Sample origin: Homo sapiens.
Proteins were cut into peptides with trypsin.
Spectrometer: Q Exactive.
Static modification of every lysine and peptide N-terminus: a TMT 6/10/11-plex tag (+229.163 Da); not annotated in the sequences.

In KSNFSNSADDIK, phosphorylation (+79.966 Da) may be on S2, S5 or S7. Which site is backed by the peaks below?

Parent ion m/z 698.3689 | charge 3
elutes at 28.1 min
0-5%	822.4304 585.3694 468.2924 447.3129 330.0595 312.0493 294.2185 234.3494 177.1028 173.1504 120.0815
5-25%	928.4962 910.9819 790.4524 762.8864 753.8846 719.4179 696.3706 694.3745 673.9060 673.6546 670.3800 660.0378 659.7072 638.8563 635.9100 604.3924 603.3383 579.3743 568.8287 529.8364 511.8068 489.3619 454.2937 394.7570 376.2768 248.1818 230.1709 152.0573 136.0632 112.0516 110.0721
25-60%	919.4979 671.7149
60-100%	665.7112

KSNFSNS(+79.97)ADDIK, with S7 as the site. b5 2+ at 511.8068 and b6 2+ at 568.8287 will fit S7 but will not fit S5. With the modification on S7 there is a fit to b3 2+ at 394.7570, b5 2+ at 511.8068 and b6 2+ at 568.8287; with it on S2 there is not.

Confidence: 0.98
Peak identities:
- y1, 376.2768
- y2, 489.3619
- y3, 604.3924
- y4, 719.4179
- y5, 790.4524
- b1 2+, 294.2185
- b3 2+, 394.7570
- b4 2+, 468.2924
- b5 2+, 511.8068
- b6 2+, 568.8287
- b7-H3PO4 2+, 603.3383
- b8-H3PO4 2+, 638.8563
- b9-H3PO4 2+, 696.3706
- b10-H3PO4 2+, 753.8846
- parent-H3PO4 3+, 665.7112
- F immonium, 120.0815
- intact tag, 230.1709